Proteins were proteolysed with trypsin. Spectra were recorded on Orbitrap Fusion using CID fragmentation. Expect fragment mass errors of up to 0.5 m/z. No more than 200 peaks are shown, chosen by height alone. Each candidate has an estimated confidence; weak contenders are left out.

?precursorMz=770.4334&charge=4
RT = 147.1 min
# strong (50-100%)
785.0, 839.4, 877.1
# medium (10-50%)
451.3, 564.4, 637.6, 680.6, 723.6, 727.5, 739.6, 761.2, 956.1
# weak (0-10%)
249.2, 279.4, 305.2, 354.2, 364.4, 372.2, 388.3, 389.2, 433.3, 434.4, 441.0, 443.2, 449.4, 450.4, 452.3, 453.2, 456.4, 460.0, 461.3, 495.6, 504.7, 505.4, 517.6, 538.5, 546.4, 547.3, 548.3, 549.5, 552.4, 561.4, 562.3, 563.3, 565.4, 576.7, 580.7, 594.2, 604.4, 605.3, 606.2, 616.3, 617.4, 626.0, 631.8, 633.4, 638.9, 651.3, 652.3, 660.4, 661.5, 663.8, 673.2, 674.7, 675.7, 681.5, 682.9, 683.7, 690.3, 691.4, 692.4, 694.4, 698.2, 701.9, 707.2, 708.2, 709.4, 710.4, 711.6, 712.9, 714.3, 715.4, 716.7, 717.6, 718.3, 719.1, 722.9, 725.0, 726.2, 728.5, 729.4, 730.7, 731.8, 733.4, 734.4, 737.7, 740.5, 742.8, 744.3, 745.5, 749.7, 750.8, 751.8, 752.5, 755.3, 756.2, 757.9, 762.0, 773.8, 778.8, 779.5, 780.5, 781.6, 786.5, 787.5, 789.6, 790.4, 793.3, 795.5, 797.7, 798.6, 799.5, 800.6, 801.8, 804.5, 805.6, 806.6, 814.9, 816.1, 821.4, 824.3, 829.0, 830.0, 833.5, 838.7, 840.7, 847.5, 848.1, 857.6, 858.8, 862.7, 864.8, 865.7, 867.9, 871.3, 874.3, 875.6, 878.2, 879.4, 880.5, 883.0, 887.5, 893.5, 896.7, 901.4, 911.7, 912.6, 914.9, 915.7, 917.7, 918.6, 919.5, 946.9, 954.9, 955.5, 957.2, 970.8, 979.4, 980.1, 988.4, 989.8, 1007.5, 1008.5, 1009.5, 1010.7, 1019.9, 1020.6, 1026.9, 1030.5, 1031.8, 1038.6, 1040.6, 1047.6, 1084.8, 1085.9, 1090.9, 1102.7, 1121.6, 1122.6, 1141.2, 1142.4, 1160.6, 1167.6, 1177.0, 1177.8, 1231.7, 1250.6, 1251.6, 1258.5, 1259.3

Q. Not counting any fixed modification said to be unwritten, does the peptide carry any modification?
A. Yes, specifically a TMTpro tag on the N-terminus, oxidation on M5, a TMTpro tag on K11 and a TMTpro tag on K18.

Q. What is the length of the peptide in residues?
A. Its length is 18 residues.

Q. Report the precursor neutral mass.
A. First m/z − 1.00728, then × 4: 3077.704 Da.

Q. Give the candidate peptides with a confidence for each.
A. {"(tmtpro)-ADLEM(ox)QIENLK(tmtpro)EELAYLK(tmtpro)": "near certain"}

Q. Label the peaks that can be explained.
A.
y1: 451.3
y1 isotope: 452.3
b7^2: 561.4
y2: 564.4
y2 isotope: 565.4
b9^2: 682.9
y3-17: 710.4
y3-17 isotope: 711.6
y3: 727.5
y3 isotope: 728.5
b4: 733.4
b4 isotope: 734.4
b10^2: 739.6
y4: 798.6
y4 isotope: 799.5
b11^2: 955.5
b13^2: 1084.8
b14^2: 1141.2
b15^2: 1177.0

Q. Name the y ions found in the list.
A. y1, y2, y3 and y4.

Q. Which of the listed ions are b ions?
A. b4, b7, b9, b10, b11, b13, b14 and b15.

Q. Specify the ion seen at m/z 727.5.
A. The ion at m/z 727.5 is y3, corresponding to the last 3 residues (YLK), charge 1+.

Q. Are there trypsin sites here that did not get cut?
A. Count: 1. Location: after K11.